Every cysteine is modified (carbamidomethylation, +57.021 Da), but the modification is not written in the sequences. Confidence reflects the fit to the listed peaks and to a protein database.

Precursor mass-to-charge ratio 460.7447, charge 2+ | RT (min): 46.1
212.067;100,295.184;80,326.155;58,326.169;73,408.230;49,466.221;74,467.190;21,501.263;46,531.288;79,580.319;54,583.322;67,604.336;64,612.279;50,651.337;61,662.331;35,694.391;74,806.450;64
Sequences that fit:
#1 NNIIGDFK (probable)
Chemical formula: C41H65N11O13
Theoretical neutral mass: 919.4763 Da
Precursor mass error: -1.6 ppm
Intensity explained: 23%
Bond coverage: 2 of 7
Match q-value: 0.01
From protein: Probable potassium transport system protein Kup (kup, A5FAI5)
Stretches of unproven order: N2-I4, G5-K8
Ions assigned:
b2-NH3: 212.07
y4: 466.22
y7: 806.45

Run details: Species of origin: Flavobacterium johnsoniae. Sample details: medium: CYE medium. Proteolysis was carried out with trypsin. The peptides were measured on timsTOF Pro.